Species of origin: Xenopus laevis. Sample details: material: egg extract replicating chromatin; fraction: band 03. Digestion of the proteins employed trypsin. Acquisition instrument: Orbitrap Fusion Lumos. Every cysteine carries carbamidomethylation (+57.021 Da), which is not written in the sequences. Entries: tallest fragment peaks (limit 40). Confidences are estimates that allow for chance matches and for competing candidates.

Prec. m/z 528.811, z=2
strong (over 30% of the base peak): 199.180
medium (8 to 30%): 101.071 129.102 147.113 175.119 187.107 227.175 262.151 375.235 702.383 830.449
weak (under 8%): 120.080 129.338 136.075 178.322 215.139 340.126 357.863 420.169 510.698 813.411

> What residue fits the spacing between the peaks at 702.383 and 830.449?
It works out to 128.066, which fits glutamine (Q) (residue mass 128.059).

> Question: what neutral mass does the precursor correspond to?
1055.607 Da [(m/z − 1.00728) × 2].

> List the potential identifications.
LIQNNVLSR [98%]

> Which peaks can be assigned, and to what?
imm(Q) 101.071 | y1 175.119 | a2 199.180 | b2 227.175 | y2 262.151 | y3 375.235 | y6 702.383 | y7 830.449

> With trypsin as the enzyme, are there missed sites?
None were missed.

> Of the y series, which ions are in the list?
y1, y2, y3, y6 and y7.

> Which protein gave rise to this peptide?
ATP-dependent RNA helicase FANCM (fancm.L, D5MDW0), residues 417 to 425 (other genes whose proteins hold it: 1).

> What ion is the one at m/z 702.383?
At m/z 702.383 the ion is y6, which denotes the last 6 residues (NNVLSR), charge 1+.